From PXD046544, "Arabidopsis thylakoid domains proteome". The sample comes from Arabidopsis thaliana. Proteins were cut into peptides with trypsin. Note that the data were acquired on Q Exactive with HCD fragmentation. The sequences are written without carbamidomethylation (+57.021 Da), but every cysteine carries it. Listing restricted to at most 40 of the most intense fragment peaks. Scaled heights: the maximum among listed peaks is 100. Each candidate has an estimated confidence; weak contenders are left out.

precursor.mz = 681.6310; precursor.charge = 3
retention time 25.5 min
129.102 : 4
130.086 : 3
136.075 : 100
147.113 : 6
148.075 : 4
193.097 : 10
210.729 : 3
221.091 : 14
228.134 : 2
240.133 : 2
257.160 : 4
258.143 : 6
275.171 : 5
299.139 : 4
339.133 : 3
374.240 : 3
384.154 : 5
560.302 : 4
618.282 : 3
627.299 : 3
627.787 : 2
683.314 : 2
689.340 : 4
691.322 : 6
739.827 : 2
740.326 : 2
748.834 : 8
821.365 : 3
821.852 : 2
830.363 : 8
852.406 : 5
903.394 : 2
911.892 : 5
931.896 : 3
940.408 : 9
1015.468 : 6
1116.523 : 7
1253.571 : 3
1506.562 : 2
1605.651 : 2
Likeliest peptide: YGYYDGAHTYYEGEVQK - firm
Modified residues: none
Calculated mass: 2041.8694 Da
Precursor mass error: +0.9 ppm
Share of listed intensity explained: 91%
Backbone bonds with an ion: 14 of 16
Residues whose order the peaks leave open: G6-A7, G13-E14
Peak identities:
| m/z | ion |
|---|---|
| 129.102 | y1-H2O |
| 130.086 | y1-NH3 |
| 136.075 | imm Y |
| 147.113 | y1 |
| 193.097 | a2 |
| 221.091 | b2 |
| 228.134 | internal VQ |
| 257.160 | y2-H2O |
| 258.143 | y2-NH3 |
| 275.171 | y2 |
| 374.240 | y3 |
| 384.154 | b3 |
| 560.302 | y5 |
| 618.282 | y10-H2O++ |
| 627.299 | y10++ |
| 689.340 | y6 |
| 691.322 | y12++ |
| 739.827 | y13-H2O++ |
| 740.326 | y13-NH3++ |
| 748.834 | y13++ |
| 821.365 | y14-H2O++ |
| 821.852 | y14-NH3++ |
| 830.363 | y14++ |
| 852.406 | y7 |
| 903.394 | y15-NH3++ |
| 911.892 | y15++ |
| 931.896 | y16-NH3++ |
| 940.408 | y16++ |
| 1015.468 | y8 |
| 1116.523 | y9 |
| 1253.571 | y10 |